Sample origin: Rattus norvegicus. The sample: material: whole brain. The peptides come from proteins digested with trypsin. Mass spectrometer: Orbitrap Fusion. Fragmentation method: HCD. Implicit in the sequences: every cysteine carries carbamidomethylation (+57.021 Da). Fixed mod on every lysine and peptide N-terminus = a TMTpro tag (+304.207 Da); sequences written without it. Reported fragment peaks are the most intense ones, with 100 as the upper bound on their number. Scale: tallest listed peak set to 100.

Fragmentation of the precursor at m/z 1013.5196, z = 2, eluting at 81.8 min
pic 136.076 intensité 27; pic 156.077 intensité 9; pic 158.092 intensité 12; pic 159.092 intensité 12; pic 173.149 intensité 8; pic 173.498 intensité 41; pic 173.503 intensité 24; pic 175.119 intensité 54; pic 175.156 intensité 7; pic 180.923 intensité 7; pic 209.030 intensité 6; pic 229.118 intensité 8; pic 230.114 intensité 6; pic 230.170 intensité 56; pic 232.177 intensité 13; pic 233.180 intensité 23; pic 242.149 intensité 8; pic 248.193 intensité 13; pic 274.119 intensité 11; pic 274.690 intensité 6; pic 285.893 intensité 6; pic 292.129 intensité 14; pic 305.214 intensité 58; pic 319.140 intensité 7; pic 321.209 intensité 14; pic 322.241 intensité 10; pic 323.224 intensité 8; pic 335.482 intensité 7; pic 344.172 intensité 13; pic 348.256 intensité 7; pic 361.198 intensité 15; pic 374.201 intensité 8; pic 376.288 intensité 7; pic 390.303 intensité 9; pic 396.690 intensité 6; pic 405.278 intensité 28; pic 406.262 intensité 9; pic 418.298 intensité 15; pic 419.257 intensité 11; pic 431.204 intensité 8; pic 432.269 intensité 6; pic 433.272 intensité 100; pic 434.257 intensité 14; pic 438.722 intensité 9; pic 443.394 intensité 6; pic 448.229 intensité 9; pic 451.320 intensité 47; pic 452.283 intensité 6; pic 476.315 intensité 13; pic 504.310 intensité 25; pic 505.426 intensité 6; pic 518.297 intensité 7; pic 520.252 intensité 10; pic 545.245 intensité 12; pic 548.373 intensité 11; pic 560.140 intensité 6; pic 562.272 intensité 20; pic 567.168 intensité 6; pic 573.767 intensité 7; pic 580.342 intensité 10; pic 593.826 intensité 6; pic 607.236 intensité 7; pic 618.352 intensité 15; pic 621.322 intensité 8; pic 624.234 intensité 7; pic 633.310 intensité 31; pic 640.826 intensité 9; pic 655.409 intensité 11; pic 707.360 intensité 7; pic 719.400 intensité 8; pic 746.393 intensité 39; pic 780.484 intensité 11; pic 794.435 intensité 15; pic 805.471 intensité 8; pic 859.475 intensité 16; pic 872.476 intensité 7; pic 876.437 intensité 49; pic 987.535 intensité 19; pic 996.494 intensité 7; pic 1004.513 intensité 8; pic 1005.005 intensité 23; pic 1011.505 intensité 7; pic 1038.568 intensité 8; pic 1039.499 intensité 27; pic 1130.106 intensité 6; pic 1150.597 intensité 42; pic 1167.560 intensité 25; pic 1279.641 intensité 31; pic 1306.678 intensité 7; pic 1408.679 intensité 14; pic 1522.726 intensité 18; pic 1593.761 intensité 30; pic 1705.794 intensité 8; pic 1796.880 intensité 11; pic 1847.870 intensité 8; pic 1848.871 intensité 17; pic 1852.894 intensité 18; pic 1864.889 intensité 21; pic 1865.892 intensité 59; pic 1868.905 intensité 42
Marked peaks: 175.119 -> y1, 361.198 -> y2, 448.229 -> y3, 562.272 -> y4, 633.310 -> y5, 746.393 -> y6, 859.475 -> y7, 987.535 -> y8, 1150.597 -> y9, 1279.641 -> y10, 1408.679 -> y11, 1522.726 -> y12, 1593.761 -> y13, 433.272 -> b1, 504.310 -> b2, 618.352 -> b3, 876.437 -> b5, 1039.499 -> b6, 1167.560 -> b7, 158.092 -> y1-NH3, 344.172 -> y2-NH3, 431.204 -> y3-NH3, 545.245 -> y4-NH3, 405.278 -> a1, 476.315 -> a2, 1011.505 -> a6, 1004.513 -> precursor-H2O(2+), 1005.005 -> precursor-NH3(2+), 242.149 -> QI internal, 274.119 -> SW internal, 292.129 -> YQ internal, 518.297 -> YQIL internal, 136.076 -> imm(Y), 159.092 -> imm(W), 305.214 -> cleaved tag
Peptide call: QANEEYQILANSWR, probability 99%
Modified residues: only the fixed ones; Precursor error: +0.3 ppm; Bonds covered: 13 of 13; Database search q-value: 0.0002; Observed mass: 2025.025 Da; Order taken from the database: none